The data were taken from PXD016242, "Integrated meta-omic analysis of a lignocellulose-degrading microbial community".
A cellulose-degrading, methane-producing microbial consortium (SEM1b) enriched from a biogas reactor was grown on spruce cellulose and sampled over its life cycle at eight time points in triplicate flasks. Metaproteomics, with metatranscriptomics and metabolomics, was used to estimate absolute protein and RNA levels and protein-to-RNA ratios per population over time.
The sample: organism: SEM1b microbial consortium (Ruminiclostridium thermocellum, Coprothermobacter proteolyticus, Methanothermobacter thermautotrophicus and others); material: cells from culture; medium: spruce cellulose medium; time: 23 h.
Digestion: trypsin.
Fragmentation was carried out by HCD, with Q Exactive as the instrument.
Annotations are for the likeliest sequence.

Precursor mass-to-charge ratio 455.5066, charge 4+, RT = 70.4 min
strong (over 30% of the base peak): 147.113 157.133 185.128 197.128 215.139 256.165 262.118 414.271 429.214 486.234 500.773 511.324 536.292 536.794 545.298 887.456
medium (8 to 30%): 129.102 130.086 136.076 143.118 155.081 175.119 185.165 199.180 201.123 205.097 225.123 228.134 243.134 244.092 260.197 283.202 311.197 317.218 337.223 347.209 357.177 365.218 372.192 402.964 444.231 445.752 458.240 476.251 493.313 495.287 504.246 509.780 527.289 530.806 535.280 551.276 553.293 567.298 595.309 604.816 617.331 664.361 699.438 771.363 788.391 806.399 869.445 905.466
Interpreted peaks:
* 511.32 = y5
* 157.13 = internal IA-CO
* 414.27 = y4
* 185.13 = internal IA
* 197.13 = internal VP
* 545.30 = y11++
* 887.46 = y9-H2O
* 536.79 = y11-H2O++ M+1
* 536.29 = y11-H2O++
* 147.11 = y1
* 429.21 = b4-H2O
* 215.14 = a2
* 500.77 = y10-H2O++
* 486.23 = b5-H2O
* 256.17 = y5++
* 262.12 = internal FGG
* 372.19 = b3-H2O
* 129.10 = y1-H2O
* 155.08 = internal PG
* 504.25 = b5
* 243.13 = b2
* 509.78 = y10++
* 205.10 = internal FG
* 228.13 = internal GGL
* 788.39 = y8-H2O
* 317.22 = y3
* 905.47 = y9
* 444.23 = y9-H2O++
* 130.09 = y1-NH3
* 806.40 = y8
* 365.22 = internal PPGI
* 617.33 = b6
* 225.12 = b2-H2O
* 476.25 = a5
* 260.20 = y2
Assignment: ELFGGLIAIVDGVPPGIK + an aluminium ion in place of three protons (+23.958 Da) (site open)
Match confidence: fairly confident
From protein: Chorismate synthase (aroC, A3DDD8); Protein positions: 32-49; Organism: Acetivibrio thermocellus